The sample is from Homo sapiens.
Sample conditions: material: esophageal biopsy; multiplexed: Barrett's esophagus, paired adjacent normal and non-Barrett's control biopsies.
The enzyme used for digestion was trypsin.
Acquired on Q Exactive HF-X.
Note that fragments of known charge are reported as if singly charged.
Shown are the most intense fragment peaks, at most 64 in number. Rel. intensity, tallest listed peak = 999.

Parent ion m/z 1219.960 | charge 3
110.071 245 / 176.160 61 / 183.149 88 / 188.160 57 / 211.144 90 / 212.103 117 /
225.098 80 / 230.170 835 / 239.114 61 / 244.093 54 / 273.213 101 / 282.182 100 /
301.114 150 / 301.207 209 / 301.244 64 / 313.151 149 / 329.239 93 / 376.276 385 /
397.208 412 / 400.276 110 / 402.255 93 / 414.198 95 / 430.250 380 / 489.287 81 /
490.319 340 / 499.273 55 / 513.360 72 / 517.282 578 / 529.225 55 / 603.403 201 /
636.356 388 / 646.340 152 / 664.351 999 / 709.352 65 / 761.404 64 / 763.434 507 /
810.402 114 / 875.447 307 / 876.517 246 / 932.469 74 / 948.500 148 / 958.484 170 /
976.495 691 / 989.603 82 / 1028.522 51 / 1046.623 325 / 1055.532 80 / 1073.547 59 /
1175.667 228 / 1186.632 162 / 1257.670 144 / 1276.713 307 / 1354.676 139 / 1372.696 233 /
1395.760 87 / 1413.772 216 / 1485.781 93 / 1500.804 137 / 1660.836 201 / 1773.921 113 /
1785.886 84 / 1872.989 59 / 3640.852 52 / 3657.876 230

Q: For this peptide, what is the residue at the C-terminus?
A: Lysine [K].

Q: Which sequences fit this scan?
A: {"[+229.1629]-AESFPNTPLADLGQDVIC[+57.0215]SHTEGLIC[+57.0215]LNK[+229.1629]": "firm"}

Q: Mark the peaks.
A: y1 376.276 | y2 490.319 | y3 603.403 | y4 763.434 | y5 876.517 | y6 989.603 | y7 1046.623 | y8 1175.667 | y9 1276.713 | y10 1413.772 | y11 1500.804 | y12 1660.836 | y13 1773.921 | y14 1872.989 | b1 301.207 | b2 430.250 | b3 517.282 | b4 664.351 | b5 761.404 | b6 875.447 | b7 976.495 | b8 1073.547 | b9 1186.632 | b10 1257.670 | b11 1372.696 | b12 1485.781 | b15 1785.886 | y10-H2O 1395.760 | b3-H2O 499.273 | b4-H2O 646.340 | b7-H2O 958.484 | b8-H2O 1055.532 | b11-H2O 1354.676 | a1 273.213 | a2 402.255 | a3 489.287 | a4 636.356 | a7 948.500 | parent 3657.876 | internal-PL-CO 183.149 | internal-PL 211.144 | internal-PN 212.103 | internal-SH 225.098 | internal-HT 239.114 | internal-QD 244.093 | internal-PLA 282.182 | internal-GQD 301.114 | internal-PNT 313.151 | internal-PLAD 397.208 | internal-DLGQ 414.198 | H immonium 110.071 | tag ion 230.170

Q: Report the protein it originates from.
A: Mucin-5AC (MUC5AC, P98088), residues 1626 to 1654.

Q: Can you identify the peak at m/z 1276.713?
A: You are looking at y9 at m/z 1276.713, which corresponds to the last 9 residues (TEGLICLNK), charge 1+.

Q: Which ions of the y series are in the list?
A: y1, y2, y3, y4, y5, y6, y7, y8, y9, y10, y11, y12, y13 and y14.